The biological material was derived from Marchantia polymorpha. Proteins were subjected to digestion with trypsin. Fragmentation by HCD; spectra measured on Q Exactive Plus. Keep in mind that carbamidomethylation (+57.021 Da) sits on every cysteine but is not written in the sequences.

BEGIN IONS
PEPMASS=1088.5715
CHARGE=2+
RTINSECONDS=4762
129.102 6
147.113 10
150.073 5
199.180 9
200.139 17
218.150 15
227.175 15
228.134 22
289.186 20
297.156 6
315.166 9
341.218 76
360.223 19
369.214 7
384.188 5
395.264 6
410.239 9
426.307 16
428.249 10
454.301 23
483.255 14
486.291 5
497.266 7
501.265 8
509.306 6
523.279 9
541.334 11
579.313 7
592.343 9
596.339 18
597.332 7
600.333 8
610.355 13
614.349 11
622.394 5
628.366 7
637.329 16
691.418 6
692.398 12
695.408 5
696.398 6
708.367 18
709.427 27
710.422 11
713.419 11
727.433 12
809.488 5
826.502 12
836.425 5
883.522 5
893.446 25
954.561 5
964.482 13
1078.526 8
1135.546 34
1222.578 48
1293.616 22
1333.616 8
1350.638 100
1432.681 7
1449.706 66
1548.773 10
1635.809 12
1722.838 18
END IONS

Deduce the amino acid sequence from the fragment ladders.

The 2+ precursor at m/z 1088.5715 corresponds to a neutral mass of 2175.128 Da.

The y series is read from the C-terminus and starts from water plus a proton (19.018):
y1 147.113: +128.095 = K
y2 218.150: +71.037 = A
y3 289.186: +71.036 = A
y4 360.223: +71.037 = A
y6 637.329: +277.106 = a gap that fits N + Y (order open)
y7 708.367: +71.038 = A
y8 836.425: +128.058 = Q
y9 893.446: +57.021 = G
y10 964.482: +71.036 = A
y11 1078.526: +114.044 = N
y12 1135.546: +57.020 = G
y13 1222.578: +87.032 = S
y14 1293.616: +71.038 = A
y15 1350.638: +57.022 = G
y16 1449.706: +99.068 = V
y17 1548.773: +99.067 = V
y18 1635.809: +87.036 = S
y19 1722.838: +87.029 = S
From the final y ion to the full peptide (MH+): 453.30 = a gap, left open

b ladder as read from the N-terminus, with a proton (1.007) as the base:
b2 227.175: +226.168 = maybe L/I + L/I
b3 341.218: +114.043 = N
b4 454.301: +113.083 = L/I
b5 541.334: +87.033 = S
b6 628.366: +87.032 = S
b7 727.433: +99.067 = V
b8 826.502: +99.069 = V
b9 883.522: +57.020 = G
b10 954.561: +71.039 = A

Together the steps give [226.168 Da]NLSSVVGASGNAGQA[277.106 Da]AAAK, with each open stretch written as its mass. I and L are not distinguished.

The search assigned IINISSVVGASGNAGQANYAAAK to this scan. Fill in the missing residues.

II accounts for the 226.168 gap (calc. 226.168).
NY accounts for the 277.106 gap (calc. 277.106).
Whole peptide: calculated 2175.128 Da, measured 2175.128.

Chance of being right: 0.99
Annotation:
| m/z | ion |
|---|---|
| 129.10 | y1-H2O |
| 147.11 | y1 |
| 199.18 | a2 |
| 200.14 | y2-H2O |
| 218.15 | y2 |
| 227.18 | b2 |
| 228.13 | IN internal |
| 289.19 | y3 |
| 297.16 | NIS-H2O internal |
| 315.17 | NIS internal |
| 341.22 | b3 |
| 360.22 | y4 |
| 426.31 | a4 |
| 428.25 | INIS internal |
| 454.30 | b4 |
| 541.33 | b5 |
| 610.36 | b6-H2O |
| 628.37 | b6 |
| 637.33 | y6 |
| 708.37 | y7 |
| 709.43 | b7-H2O |
| 727.43 | b7 |
| 826.50 | b8 |
| 836.43 | y8 |
| 883.52 | b9 |
| 893.45 | y9 |
| 954.56 | b10 |
| 964.48 | y10 |
| 1078.53 | y11 |
| 1135.55 | y12 |
| 1222.58 | y13 |
| 1293.62 | y14 |
| 1333.62 | y15-NH3 |
| 1350.64 | y15 |
| 1432.68 | y16-NH3 |
| 1449.71 | y16 |
| 1548.77 | y17 |
| 1635.81 | y18 |
| 1722.84 | y19 |